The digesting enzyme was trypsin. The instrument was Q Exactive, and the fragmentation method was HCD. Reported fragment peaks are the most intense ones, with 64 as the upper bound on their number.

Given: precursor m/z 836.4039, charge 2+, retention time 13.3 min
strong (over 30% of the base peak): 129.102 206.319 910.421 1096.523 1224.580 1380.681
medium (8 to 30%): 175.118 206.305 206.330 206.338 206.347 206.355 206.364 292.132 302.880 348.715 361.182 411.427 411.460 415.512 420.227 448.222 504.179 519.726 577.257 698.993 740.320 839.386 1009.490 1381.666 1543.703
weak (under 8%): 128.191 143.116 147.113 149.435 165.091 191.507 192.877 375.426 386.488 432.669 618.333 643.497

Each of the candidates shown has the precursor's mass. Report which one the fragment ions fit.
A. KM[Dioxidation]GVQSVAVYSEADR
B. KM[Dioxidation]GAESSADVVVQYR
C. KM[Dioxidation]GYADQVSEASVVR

KM[Dioxidation]GVQSVAVYSEADR, candidate A. Matches (b and y ions) = 13 for A, 4 for B and 4 for C.

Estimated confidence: 90%
Peak annotations:
- y1+ +R, 175.118
- y3+ +AD, 361.182
- y5+ +SE, 577.257
- y6+ +Y, 740.320
- y7+ +V, 839.386
- y8+ +A, 910.421
- y9+ +V, 1009.490
- y10+ +S, 1096.523
- y11+ +Q, 1224.580
- y13+ +GV, 1380.681
- y14+ +M[Dioxidation], 1543.703
- b2+ +KM[Dioxidation], 292.132
- b4+ +GV, 448.222
- a4+, 420.227